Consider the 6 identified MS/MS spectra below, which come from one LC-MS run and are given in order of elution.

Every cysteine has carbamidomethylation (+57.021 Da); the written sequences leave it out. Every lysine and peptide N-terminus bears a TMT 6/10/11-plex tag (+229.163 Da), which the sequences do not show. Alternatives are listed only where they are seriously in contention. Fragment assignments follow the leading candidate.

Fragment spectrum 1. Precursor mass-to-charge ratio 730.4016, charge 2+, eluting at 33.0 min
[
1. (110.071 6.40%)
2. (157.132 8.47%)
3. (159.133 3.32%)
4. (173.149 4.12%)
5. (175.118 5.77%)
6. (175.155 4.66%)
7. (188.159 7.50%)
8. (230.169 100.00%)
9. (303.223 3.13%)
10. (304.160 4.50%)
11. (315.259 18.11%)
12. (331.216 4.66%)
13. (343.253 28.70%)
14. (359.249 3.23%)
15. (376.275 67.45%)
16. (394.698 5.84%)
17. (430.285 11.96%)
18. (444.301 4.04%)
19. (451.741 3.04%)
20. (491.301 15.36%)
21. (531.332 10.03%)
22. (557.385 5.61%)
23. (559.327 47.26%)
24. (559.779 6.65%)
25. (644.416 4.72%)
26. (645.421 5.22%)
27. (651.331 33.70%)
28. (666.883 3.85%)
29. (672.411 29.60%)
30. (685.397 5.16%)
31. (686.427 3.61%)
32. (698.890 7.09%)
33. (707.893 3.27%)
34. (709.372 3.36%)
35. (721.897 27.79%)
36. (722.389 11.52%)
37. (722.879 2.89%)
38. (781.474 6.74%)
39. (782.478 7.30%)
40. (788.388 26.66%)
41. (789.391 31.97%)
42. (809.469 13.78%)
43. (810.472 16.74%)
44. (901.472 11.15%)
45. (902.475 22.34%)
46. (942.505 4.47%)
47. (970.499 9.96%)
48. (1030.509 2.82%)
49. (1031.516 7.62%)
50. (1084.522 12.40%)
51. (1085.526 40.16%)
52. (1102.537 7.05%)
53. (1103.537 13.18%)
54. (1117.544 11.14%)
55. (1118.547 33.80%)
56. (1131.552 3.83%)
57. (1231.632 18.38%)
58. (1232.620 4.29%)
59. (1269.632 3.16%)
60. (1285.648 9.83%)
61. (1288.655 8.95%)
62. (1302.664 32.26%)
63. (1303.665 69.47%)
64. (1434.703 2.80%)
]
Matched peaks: y1 = 376.275 | y2 = 491.301 | y3 = 651.331 | y4 = 788.388 | y4++ = 394.698 | y5 = 901.472 | y6 = 1030.509 | y7 = 1117.544 | b1 = 343.253 | b2 = 430.285 | b3 = 559.327 | b4 = 672.411 | b5 = 809.469 | b7 = 1084.522 | y1-NH3 = 359.249 | a1 = 315.259 | a3 = 531.332 | a4 = 644.416 | a5 = 781.474 | immonium H = 110.071 | whole tag = 230.169
Peptide: LSELHCDK (99%)
Cleavages seen: 7 of 7
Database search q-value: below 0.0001

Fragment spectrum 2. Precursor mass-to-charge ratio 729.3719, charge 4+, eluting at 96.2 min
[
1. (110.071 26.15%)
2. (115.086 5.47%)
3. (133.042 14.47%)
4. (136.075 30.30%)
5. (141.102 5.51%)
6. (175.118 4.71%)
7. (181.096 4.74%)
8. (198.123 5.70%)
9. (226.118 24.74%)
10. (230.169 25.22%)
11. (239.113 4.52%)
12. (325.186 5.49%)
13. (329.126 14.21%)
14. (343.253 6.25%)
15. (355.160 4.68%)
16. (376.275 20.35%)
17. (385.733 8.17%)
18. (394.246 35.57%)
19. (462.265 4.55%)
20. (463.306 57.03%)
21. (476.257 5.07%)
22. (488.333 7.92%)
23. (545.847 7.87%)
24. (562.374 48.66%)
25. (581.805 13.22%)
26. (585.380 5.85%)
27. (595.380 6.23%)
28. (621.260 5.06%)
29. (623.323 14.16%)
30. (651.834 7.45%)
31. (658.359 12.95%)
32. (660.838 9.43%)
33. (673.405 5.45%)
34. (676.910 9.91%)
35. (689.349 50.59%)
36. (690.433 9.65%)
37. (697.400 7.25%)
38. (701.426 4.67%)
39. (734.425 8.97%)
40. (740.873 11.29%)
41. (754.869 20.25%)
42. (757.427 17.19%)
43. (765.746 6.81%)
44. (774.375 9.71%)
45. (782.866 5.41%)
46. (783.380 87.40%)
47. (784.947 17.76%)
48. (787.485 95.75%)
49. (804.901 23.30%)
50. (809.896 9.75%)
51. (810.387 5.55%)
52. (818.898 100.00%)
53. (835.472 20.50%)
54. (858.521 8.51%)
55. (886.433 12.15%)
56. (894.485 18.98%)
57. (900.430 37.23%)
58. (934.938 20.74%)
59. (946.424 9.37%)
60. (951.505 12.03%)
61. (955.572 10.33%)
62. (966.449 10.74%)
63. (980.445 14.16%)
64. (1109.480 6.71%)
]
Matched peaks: y1 = 376.275 | y2 = 463.306 | y3 = 562.374 | y4 = 690.433 | y5 = 787.485 | y5++ = 394.246 | y6 = 858.521 | y7 = 955.572 | b1 = 343.253 | b3 = 585.380 | b5 = 757.427 | b6 = 894.485 | b7 = 951.505 | b7++ = 476.257 | b9++ = 581.805 | b11++ = 660.838 | b12++ = 689.349 | b13++ = 754.869 | b14++ = 783.380 | b15++ = 818.898 | b16++ = 900.430 | b17++ = 980.445 | y4-NH3 = 673.405 | y5-NH3++ = 385.733 | b10-H2O++ = 623.323 | b11-H2O++ = 651.834 | b14-H2O++ = 774.375 | b15-H2O++ = 809.896 | b15-NH3++ = 810.387 | internal-PQ-CO = 198.123 | internal-PQ = 226.118 | internal-PQV = 325.186 | internal-CPA = 329.126 | immonium H = 110.071 | immonium C(cam) = 133.042 | immonium Y = 136.075 | whole tag = 230.169
Peptide: LLEGDHGPNTGGMGAYCPAPQVSK (99%)
Cleavages seen: 19 of 23
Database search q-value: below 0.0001
Species: Felis catus

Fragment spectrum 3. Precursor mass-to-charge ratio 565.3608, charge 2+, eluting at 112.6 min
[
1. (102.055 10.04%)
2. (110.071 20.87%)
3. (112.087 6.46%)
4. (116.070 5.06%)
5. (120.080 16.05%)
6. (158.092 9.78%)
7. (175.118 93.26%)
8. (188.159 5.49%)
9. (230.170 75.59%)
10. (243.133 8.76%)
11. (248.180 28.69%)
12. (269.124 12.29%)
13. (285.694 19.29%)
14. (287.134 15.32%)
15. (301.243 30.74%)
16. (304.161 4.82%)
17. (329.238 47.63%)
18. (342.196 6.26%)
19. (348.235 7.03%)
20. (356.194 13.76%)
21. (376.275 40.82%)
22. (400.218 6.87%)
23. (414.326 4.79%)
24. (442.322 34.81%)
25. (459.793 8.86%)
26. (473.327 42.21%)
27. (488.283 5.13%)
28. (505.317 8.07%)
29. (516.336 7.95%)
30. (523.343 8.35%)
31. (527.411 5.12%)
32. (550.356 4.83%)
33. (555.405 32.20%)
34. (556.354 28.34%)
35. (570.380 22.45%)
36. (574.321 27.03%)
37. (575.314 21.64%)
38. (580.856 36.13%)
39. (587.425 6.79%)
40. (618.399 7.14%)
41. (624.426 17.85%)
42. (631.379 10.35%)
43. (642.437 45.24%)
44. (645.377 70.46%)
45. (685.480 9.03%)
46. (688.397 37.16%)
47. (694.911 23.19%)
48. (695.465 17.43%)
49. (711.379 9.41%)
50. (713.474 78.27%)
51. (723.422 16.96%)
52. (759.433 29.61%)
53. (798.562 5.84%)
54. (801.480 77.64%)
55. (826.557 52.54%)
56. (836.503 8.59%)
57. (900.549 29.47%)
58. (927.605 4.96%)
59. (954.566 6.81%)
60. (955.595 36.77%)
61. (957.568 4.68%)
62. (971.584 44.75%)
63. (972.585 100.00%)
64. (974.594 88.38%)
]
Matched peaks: y1 = 175.118 | y2 = 304.161 | y4 = 488.283 | y5 = 575.314 | y6 = 688.397 | y7 = 801.480 | b1 = 329.238 | b2 = 442.322 | b3 = 555.405 | b4 = 642.437 | b5 = 713.474 | b6 = 826.557 | b7 = 955.595 | y1-NH3 = 158.092 | y2-NH3 = 287.134 | y3-NH3 = 400.218 | b4-H2O = 624.426 | b5-H2O = 695.465 | a1 = 301.243 | a2 = 414.326 | a3 = 527.411 | a5 = 685.480 | a6 = 798.562 | a7 = 927.605 | p-H2O++ = 556.354 | internal-LE = 243.133 | immonium E = 102.055 | immonium R-NH3 = 112.087 | whole tag = 230.170
Peptide: VLLSALER (99%)
Cleavages seen: 7 of 7
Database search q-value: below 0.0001
Species: Felis catus
Probably mixed in: MVNHFIAEFK (3+), giving y1 = 376.275 | y2 = 523.343 | b3 = 574.321 | b4 = 711.379 | y4 = 723.422 | y5 = 836.503

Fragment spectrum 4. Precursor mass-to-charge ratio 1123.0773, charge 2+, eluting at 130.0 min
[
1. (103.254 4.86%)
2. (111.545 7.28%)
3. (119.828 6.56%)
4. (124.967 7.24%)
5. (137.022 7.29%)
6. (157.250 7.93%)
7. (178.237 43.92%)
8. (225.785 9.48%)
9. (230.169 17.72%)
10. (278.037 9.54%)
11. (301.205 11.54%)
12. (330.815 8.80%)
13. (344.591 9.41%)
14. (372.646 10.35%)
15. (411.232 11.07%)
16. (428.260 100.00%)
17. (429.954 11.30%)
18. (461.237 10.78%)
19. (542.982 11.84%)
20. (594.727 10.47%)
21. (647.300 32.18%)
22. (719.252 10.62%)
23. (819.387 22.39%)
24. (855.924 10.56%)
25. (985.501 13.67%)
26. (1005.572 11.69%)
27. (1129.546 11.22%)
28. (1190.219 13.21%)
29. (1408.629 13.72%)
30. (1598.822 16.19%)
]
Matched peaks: y4 = 428.260 | y9 = 985.501 | b1 = 301.205 | b2 = 461.237 | b4 = 647.300 | b6 = 819.387 | y4-NH3 = 411.232 | b9-H2O = 1129.546 | whole tag = 230.169
Peptide: ACADATLSQITNNIDPVGR (90%)
Cleavages seen: 6 of 18
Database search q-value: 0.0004
Species: Felis catus

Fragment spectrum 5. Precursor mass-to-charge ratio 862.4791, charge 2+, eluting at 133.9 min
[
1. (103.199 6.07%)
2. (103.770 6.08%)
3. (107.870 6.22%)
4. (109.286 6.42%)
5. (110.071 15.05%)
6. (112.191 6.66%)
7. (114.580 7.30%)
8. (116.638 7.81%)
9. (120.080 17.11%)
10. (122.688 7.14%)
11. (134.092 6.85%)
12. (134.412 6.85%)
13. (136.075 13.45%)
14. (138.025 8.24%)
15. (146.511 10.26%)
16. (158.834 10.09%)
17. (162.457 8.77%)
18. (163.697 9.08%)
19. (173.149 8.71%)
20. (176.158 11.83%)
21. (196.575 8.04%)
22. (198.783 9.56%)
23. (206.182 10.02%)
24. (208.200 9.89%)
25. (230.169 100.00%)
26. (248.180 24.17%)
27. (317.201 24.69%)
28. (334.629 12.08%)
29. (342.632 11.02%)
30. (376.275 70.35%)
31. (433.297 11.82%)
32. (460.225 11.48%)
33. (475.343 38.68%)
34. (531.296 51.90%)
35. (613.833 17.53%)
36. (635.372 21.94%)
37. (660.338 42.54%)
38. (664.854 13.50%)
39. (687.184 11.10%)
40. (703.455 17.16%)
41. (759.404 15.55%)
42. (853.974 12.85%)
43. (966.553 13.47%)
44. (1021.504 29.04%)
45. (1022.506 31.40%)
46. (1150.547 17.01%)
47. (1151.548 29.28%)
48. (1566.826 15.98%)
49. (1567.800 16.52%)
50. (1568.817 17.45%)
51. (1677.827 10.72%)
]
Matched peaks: y1 = 376.275 | y2 = 475.343 | y4 = 703.455 | b1 = 317.201 | b3 = 531.296 | b4 = 660.338 | b5 = 759.404 | b7 = 1021.504 | b8 = 1150.547 | immonium F = 120.080 | whole tag = 230.169 | b7 13C = 1022.506
Peptide: SVDEVFDEVVK (99%)
Cleavages seen: 8 of 10
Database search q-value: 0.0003
Species: Felis catus

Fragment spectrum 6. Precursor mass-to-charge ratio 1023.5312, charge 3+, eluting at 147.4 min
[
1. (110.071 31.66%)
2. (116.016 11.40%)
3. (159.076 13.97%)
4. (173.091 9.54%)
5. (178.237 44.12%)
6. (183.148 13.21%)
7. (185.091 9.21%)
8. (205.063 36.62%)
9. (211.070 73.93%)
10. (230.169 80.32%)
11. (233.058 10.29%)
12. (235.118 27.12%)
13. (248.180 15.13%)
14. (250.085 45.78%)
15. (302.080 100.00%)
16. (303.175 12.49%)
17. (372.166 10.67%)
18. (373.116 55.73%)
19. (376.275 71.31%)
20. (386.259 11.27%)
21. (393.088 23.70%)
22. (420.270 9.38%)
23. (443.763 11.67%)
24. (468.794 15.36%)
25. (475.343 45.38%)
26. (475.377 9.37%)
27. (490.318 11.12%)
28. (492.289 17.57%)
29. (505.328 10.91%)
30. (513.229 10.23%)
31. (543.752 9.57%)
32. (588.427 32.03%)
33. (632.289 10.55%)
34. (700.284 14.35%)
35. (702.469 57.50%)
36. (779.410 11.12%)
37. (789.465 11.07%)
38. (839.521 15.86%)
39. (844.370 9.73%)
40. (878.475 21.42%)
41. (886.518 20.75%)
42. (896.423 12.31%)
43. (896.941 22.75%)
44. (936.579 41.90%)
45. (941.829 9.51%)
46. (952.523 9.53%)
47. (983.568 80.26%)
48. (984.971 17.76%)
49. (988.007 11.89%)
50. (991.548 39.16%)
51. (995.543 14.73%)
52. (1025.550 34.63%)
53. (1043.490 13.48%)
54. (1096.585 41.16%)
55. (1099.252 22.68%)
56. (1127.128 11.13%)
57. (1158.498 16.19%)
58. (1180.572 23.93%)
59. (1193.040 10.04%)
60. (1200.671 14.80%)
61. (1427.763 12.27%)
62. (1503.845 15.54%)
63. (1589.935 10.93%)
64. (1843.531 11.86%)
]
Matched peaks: y1 = 376.275 | y2 = 490.318 | y5 = 789.465 | y6 = 886.518 | y6++ = 443.763 | y7 = 983.568 | y7++ = 492.289 | b5 = 779.410 | b6 = 878.475 | b7 = 1025.550 | b8 = 1096.585 | internal-PTNEA = 513.229 | whole tag = 230.169
Peptide: EGVYTVFAPTNEAFQAMPPGELNK (90%)
Cleavages seen: 9 of 23
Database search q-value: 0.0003
Species: Felis catus

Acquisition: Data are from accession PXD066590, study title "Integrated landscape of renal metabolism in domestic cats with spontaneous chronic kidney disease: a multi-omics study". Origin (species): Felis catus. Conditions of this sample: material: kidney cortex. Enzymatic digestion was performed using trypsin. The instrument was Orbitrap Fusion Lumos.